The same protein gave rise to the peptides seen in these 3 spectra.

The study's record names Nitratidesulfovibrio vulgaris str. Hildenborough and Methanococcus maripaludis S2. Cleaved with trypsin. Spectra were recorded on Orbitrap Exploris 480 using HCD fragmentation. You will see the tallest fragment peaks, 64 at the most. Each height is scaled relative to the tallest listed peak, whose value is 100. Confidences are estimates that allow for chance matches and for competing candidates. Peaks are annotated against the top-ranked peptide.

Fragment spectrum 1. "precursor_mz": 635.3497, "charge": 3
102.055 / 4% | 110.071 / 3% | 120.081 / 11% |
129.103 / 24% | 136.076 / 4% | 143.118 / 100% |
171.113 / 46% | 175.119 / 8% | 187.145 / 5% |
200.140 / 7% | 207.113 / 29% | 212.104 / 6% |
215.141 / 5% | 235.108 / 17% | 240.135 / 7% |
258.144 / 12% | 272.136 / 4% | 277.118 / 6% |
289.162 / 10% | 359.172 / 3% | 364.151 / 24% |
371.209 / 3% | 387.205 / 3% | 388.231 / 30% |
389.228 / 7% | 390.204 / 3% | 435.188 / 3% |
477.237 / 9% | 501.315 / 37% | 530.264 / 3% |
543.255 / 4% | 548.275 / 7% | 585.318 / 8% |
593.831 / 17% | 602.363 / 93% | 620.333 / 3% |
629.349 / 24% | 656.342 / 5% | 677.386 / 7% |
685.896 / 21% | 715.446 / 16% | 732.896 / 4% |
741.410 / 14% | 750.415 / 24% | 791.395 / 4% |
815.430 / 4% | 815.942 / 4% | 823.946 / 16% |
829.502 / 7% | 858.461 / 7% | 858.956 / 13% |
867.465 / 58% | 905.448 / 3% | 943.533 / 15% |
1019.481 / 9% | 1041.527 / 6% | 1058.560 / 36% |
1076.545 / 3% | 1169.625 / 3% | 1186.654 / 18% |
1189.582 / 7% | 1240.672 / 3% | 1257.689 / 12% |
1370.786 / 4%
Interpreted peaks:
102.055	immonium E
120.081	immonium F
143.118	a2
171.113	b2
175.119	y1
187.145	internal LT-CO
200.140	internal AK
207.113	internal SF-CO
215.141	internal LT
235.108	internal SF
240.135	b3-H2O
258.144	b3
272.136	y2-NH3
277.118	internal FE
289.162	y2
364.151	internal SFE
371.209	y3-NH3
387.205	b4-H2O
388.231	y3
390.204	internal FEL
477.237	internal SFEL
501.315	y4
585.318	y10-NH3²⁺
593.831	y10²⁺
602.363	y5
629.349	y11²⁺
677.386	y12-NH3²⁺
685.896	y12²⁺
715.446	y6
741.410	y13-H2O²⁺
750.415	y13²⁺
815.430	y14-NH3²⁺
823.946	y14²⁺
858.461	y15-H2O²⁺
858.956	y15-NH3²⁺
867.465	y15²⁺
943.533	y8
1041.527	y9-NH3
1058.560	y9
1169.625	y10-NH3
1186.654	y10
1189.582	b11
1240.672	y11-NH3
1257.689	y11
1370.786	y12
ID: AVSFELAKDNNLTIVNR, firm

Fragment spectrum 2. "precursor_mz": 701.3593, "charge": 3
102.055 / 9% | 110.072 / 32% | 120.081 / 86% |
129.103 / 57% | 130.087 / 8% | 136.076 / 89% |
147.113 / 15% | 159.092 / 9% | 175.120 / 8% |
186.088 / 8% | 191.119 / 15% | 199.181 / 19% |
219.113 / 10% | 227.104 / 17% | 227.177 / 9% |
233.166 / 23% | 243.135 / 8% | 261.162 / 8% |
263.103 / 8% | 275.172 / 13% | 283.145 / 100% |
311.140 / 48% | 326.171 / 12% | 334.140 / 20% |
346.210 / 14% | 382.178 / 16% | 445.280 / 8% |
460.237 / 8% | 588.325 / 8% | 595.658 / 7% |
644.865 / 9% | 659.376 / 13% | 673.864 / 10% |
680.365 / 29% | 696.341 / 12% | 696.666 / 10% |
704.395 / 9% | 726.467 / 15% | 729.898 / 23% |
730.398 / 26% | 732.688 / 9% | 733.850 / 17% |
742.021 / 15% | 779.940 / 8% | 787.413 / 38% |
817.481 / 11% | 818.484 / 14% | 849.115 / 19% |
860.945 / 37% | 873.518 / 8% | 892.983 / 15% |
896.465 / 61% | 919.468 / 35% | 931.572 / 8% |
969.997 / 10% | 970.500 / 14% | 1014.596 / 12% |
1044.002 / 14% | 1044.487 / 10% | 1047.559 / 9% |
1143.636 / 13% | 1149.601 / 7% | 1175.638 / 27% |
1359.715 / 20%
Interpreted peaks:
102.055	immonium E
120.081	immonium F
129.103	y1-H2O
130.087	y1-NH3
136.076	immonium Y
147.113	y1
191.119	internal FA-CO
219.113	internal FA
263.103	internal FD
275.172	y3
283.145	a2
311.140	b2
334.140	internal AFD
346.210	y4
382.178	b3
445.280	y5
659.376	y7
680.365	y13²⁺
729.898	y14²⁺
730.398	y14²⁺ 13C
787.413	y15²⁺
860.945	y16²⁺
896.465	y17²⁺
969.997	y18²⁺
970.500	y18²⁺ 13C
1014.596	y10
1143.636	y11
1359.715	y13
ID: YFAFDVSEENLKDVVAGAK, firm

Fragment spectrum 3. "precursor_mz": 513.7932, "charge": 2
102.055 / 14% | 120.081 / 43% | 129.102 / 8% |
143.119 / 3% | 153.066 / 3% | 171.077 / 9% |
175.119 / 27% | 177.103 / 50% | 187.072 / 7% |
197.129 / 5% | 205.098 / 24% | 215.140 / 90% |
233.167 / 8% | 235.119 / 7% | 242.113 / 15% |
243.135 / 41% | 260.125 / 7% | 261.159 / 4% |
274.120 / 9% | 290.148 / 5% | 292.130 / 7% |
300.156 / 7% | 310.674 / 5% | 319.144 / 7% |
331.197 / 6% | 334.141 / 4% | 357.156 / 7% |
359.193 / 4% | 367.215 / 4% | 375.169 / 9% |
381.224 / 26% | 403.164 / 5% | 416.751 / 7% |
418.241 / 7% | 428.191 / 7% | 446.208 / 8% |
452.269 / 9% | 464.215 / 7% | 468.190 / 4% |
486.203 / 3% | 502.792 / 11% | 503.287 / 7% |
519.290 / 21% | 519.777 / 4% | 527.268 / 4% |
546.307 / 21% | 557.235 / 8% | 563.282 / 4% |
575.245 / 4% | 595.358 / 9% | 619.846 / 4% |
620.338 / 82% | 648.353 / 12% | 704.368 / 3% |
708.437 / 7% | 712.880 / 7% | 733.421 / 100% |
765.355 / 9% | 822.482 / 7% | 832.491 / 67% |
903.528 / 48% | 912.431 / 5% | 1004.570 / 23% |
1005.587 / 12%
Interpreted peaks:
120.081	immonium F
129.102	y1-H2O
177.103	a2
205.098	b2
319.144	b3
381.224	y3
595.358	y5
708.437	y6
822.482	y7
ID: GFNITIPHK, good
Probable second peptide in the scan: LEGFSTAVITTKDR (3+, m/z 513.28): y1 175.119, b2 243.135, y2 290.148, b3 300.156, y3 418.241, y4 519.290, y5 620.338, y6 733.421, y7 832.491, y8 903.528, y9 1004.570

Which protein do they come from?
Shikimate dehydrogenase (NADP(+)) (aroE, Q6LYQ2, Methanococcus maripaludis).

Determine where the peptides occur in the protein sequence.
YFAFDVSEENLKDVVAGAK (38-56), GFNITIPHK (62-70), AVSFELAKDNNLTIVNR (137-153).

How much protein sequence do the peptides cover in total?
In residues: 45 of 278, or 16%.